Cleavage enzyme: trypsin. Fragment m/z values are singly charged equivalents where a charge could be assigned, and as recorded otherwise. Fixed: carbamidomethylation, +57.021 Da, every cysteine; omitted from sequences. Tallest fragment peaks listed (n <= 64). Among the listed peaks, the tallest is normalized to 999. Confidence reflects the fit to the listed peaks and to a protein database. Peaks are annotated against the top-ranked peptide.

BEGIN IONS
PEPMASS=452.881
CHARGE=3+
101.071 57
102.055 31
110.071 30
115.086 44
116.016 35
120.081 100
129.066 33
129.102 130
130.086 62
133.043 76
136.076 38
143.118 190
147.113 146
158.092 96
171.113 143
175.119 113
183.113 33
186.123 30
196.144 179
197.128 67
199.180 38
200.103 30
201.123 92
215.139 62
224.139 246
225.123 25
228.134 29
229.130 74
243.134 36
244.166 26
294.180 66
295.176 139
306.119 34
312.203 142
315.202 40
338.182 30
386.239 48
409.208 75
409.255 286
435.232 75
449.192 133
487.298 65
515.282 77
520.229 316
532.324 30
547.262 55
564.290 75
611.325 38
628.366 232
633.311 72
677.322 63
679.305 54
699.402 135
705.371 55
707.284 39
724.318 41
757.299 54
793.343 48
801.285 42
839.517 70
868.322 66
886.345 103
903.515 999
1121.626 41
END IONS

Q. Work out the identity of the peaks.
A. {"175.119": "y1+ +R", "449.192": "y3+ +CN", "520.229": "y4+ +A", "633.311": "y5+ +L", "793.343": "y6+ +C", "564.290": "b5+", "724.318": "b6+ +C", "306.119": "b3-NH3+", "547.262": "b5-NH3+", "101.071": "a1+", "158.092": "a2+", "110.071": "Imm-H", "133.043": "Imm-C(cam)"}

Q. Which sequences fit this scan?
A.
- QGHLQCLACNR [almost certain, 99%]